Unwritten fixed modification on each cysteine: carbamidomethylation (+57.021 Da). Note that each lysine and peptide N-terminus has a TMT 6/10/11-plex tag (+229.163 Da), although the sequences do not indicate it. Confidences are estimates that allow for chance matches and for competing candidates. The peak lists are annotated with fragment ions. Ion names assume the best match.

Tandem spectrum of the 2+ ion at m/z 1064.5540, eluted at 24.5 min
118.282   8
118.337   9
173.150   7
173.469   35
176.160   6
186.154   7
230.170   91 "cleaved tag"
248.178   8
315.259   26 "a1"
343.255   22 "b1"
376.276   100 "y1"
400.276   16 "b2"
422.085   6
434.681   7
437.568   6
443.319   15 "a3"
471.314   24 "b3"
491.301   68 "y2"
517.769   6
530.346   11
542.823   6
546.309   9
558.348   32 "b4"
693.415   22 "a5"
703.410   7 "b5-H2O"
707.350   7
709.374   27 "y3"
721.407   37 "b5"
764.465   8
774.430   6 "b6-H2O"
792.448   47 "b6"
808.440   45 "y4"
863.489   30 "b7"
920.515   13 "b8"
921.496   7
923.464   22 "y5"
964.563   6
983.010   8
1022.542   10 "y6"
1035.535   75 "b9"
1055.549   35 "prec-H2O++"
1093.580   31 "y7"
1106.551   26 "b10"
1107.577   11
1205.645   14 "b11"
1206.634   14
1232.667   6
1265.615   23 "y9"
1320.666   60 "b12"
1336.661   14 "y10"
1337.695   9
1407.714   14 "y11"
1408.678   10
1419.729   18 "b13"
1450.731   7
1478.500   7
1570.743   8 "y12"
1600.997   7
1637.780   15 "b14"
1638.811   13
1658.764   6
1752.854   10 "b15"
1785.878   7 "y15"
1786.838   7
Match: LGASYAAGDAVDVW[Dioxidation]DK (prob. 0.90)
Molecular formula: C89[13C]8H148N20[15N]2O31
Calculated monoisotopic mass: 2127.0890 Da
Precursor error: +2.1 ppm
Matched intensity: 79%
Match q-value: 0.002
Observed mass: 2127.093 Da

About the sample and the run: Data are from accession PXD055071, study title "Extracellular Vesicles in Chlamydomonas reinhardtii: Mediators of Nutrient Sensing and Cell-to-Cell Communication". Taxonomy: Chlamydomonas reinhardtii. Recorded for this sample: material: extracellular vesicles from culture medium. Enzyme used for proteolysis: trypsin. Acquired on Orbitrap Fusion with HCD.